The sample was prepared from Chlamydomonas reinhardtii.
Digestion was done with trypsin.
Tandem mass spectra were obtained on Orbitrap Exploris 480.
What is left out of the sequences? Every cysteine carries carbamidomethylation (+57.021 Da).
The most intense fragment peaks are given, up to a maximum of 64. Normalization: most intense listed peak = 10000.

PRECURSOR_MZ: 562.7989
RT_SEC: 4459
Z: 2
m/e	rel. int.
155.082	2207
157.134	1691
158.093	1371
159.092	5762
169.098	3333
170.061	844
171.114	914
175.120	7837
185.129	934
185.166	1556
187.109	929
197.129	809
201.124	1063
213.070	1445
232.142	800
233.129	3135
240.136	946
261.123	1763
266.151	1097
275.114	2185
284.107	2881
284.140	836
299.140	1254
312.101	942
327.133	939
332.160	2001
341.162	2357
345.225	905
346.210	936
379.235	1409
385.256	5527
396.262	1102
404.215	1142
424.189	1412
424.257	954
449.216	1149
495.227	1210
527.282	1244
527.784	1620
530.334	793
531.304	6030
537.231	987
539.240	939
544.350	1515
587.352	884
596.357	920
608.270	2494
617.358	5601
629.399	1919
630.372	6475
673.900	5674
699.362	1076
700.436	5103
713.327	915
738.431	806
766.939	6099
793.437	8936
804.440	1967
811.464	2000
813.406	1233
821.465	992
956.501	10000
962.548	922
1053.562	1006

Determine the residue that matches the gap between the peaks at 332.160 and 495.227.
Subtraction gives 163.067, which matches the residue mass of tyrosine (Y) (163.063).

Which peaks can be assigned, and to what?
y1 175.120 | y2 232.142 | y3 345.225 | y4 531.304 | y4^2+ 266.151 | y5 630.372 | y6 793.437 | y7 956.501 | y8 1053.562 | y8^2+ 527.282 | b2 169.098 | b3 332.160 | b4 495.227 | y1-NH3 158.093 | int PYY 424.189 | int YVW 449.216 | imm. W 159.092 | y8^2+ isotope 527.784

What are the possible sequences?
APYYVWIGR [almost certain, 99%]

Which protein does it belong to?
Betaine lipid synthase (BTA1, Q6DN05), residues 261 to 269.

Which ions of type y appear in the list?
y1, y2, y3, y4, y5, y6, y7 and y8.